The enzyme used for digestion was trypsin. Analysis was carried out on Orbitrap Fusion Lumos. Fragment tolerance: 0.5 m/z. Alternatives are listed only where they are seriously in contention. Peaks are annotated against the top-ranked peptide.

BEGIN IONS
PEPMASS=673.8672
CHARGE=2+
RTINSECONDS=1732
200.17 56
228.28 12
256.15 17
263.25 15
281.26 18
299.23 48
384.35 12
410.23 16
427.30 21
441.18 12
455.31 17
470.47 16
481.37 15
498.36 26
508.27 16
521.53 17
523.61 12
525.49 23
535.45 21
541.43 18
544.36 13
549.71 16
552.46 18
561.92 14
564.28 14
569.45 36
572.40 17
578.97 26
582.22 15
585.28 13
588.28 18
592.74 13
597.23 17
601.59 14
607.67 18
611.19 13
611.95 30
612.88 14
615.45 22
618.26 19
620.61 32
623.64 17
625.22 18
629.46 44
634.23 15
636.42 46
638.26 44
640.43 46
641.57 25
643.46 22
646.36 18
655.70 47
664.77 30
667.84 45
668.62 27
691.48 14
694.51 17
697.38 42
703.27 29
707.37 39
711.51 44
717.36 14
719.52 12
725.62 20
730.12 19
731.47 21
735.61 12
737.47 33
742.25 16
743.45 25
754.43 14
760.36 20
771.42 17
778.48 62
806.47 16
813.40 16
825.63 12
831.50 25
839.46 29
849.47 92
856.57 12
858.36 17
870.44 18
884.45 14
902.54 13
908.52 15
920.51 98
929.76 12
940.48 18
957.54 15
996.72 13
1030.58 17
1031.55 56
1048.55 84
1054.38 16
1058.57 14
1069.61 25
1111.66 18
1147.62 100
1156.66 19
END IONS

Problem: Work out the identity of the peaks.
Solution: 508.27 [y5] | 636.42 [y6] | 707.37 [y7] | 778.48 [y8] | 849.47 [y9] | 920.51 [y10] | 1048.55 [y11] | 1147.62 [y12] | 638.26 [y13^2+] | 200.17 [b2] | 299.23 [b3] | 427.30 [b4] | 498.36 [b5] | 569.45 [b6] | 640.43 [b7] | 711.51 [b8] | 839.46 [b9] | 1069.61 [b11] | 1156.66 [b12] | 831.50 [y9-H2O] | 902.54 [y10-H2O] | 1030.58 [y11-H2O] | 281.26 [b3-H2O] | 410.23 [b4-NH3] | 481.37 [b5-NH3] | 541.43 [a6] | 629.46 [b13^2+ or y13-H2O^2+] | 664.77 [prec-H2O^2+] | 641.57 [b7 iso1]

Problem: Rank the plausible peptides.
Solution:
  AKVQAAAAKTESTA: high, 99%

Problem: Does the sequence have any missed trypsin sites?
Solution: The count is 2, after K2 and K9.